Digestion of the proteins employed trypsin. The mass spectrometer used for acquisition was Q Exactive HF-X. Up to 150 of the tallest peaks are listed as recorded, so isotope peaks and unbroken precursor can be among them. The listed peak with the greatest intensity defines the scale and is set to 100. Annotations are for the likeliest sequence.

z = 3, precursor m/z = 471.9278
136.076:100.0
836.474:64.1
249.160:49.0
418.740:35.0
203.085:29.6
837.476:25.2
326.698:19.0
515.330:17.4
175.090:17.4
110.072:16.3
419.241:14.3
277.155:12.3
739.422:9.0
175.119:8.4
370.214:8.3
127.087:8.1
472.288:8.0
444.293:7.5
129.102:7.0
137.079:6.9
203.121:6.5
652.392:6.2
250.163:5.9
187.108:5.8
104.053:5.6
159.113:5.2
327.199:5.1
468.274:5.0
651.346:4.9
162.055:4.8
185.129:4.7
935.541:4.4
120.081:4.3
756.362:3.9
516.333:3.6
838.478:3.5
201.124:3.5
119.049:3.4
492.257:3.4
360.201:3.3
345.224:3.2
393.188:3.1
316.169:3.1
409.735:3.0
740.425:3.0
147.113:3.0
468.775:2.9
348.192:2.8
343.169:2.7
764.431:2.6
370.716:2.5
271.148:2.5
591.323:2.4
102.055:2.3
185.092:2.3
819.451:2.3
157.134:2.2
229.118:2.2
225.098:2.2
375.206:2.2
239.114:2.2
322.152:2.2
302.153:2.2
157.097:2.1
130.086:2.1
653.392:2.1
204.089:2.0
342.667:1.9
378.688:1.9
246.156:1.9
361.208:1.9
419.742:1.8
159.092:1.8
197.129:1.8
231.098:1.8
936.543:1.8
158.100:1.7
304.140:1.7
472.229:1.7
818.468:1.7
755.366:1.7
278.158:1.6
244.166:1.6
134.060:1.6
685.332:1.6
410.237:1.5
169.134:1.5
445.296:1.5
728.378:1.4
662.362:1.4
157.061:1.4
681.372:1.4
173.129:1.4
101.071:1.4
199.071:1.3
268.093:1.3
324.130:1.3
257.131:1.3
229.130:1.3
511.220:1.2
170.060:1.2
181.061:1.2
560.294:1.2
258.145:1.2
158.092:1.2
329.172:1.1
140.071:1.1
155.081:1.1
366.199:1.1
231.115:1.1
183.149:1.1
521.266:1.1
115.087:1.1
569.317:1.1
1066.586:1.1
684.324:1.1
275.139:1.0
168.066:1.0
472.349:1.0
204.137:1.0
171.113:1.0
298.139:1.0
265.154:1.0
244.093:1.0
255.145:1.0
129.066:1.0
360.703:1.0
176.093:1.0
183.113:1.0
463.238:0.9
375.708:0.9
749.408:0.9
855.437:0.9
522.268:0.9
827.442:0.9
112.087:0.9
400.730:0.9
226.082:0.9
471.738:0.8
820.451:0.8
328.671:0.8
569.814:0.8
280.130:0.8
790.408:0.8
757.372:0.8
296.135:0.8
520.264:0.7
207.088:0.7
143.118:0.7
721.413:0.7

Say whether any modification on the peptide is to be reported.
No modification to report.

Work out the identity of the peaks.
175.119 y1+ +R, 246.156 y2+ +A, 345.224 y3+ +V, 444.293 y4+ +V, 515.330 y5+ +A, 652.392 y6+ +H, 326.698 y6++, 739.422 y7+ +S, 370.214 y7++, 836.474 y8+ +P, 418.740 y8++, 935.541 y9+ +V, 468.274 y9++, 1066.586 y10+ +M, 569.317 y11++ +A, 277.155 b2+ +YL, 348.192 b3+ +A, 158.092 y1-NH3+, 229.130 y2-NH3+, 721.413 y7-H2O+, 818.468 y8-H2O+, 819.451 y8-NH3+, 409.735 y8-H2O++, 560.294 b5-H2O+, 249.160 a2+, 143.118 AV-CO internal, 157.097 PS-CO internal, 157.134 LA-CO internal, 169.134 VP-CO internal, 171.113 AV internal, 175.090 AM-CO internal, 185.092 PS internal, 185.129 LA internal, 197.129 VP internal, 203.085 AM internal, 203.121 MV-CO internal, 207.088 SH-H2O internal, 225.098 SH internal, 231.115 MV internal, 296.135 SHA internal, 302.153 AMV internal, 304.140 PSH-H2O internal, 316.169 LAM internal, 322.152 PSH internal, 393.188 PSHA internal, 492.257 PSHAV internal, 591.323 PSHAVV internal, 104.053 M immonium, 110.072 H immonium, 112.087 R-NH3 immonium, 136.076 Y immonium, 137.079 Y immonium isotope, 176.093 AM-CO internal isotope, 204.089 AM internal isotope, 250.163 a2+ isotope, 278.158 b2+ isotope, 327.199 y6++ isotope, 370.716 y7++ isotope, 410.237 y8-H2O++ isotope, 419.241 y8++ isotope, 419.742 y8++ 2nd isotope, 445.296 y4+ isotope, 468.775 y9++ isotope, 516.333 y5+ isotope, 569.814 y11++ isotope, 653.392 y6+ isotope, 740.425 y7+ isotope, 820.451 y8-NH3+ isotope, 837.476 y8+ isotope, 838.478 y8+ 2nd isotope, 936.543 y9+ isotope

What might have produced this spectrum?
{"YLAMVPSHAVVAR": "very high, 99%"}

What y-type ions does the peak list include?
y1, y2, y3, y4, y5, y6, y7, y8, y9, y10 and y11.

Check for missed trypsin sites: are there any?
Zero.